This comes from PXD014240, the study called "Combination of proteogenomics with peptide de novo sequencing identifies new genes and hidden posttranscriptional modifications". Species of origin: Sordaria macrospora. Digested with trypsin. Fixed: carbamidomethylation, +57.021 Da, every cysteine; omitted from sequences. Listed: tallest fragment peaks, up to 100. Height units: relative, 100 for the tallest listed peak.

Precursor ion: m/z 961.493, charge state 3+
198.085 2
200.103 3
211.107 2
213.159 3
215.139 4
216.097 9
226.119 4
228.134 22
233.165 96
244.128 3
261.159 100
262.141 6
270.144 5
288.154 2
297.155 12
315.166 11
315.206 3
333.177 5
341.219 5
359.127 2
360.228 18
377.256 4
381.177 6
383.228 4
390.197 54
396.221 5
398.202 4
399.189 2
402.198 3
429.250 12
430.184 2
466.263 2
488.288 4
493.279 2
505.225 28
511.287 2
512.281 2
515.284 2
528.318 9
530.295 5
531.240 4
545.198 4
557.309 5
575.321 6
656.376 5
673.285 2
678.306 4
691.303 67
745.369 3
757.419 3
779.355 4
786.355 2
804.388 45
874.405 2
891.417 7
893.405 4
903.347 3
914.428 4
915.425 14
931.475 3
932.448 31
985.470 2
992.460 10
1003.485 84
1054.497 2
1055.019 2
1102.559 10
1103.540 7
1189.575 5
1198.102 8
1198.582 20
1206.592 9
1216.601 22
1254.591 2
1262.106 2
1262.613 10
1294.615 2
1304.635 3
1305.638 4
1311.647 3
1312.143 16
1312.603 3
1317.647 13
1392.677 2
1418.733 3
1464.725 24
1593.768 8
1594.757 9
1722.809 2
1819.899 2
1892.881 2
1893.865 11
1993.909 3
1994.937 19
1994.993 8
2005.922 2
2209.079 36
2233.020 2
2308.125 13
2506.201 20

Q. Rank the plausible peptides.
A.
1. FLVQSVTITGDKEFTNVAQIWDGADK (99%)

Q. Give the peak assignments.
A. y(2) 262.141, y(3) 333.177, y(4) 390.197, y(5) 505.225, y(6) 691.303, y(7) 804.388, y(8) 932.448, y(9) 1003.485, y(10) 1102.559, y(11) 1216.601, y(12) 1317.647, y(13) 1464.725, y(14) 1593.768, y(17) 1893.865, y(18) 1994.937, y(20) 2209.079, y(21) 2308.125, y(22)(2+) 1198.102, y(23)(2+) 1262.106, y(24)(2+) 1311.647, b(2) 261.159, b(3) 360.228, b(4) 488.288, b(5) 575.321, b(13) 1418.733, y(2)-H2O 244.128, y(3)-H2O 315.166, y(6)-H2O 673.285, y(8)-H2O 914.428, y(8)-NH3 915.425, y(9)-H2O 985.470, y(11)-H2O 1198.582, y(22)-NH3(2+) 1189.575, y(23)-NH3 2506.201, b(5)-H2O 557.309, b(6)-H2O 656.376, b(7)-H2O 757.419, b(17)-H2O(2+) 931.475, a(2) 233.165, int. AQ 200.103, int. LV 213.159, int. TI 215.139, int. QS 216.097, int. VQ 228.134, int. SVT-H2O 270.144, int. SVT 288.154, int. LVQ 341.219, int. TGDK 402.198

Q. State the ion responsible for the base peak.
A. m/z 261.159, ion b(2), the first 2 residues (FL), charge 1+.

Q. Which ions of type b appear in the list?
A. b2, b3, b4, b5 and b13.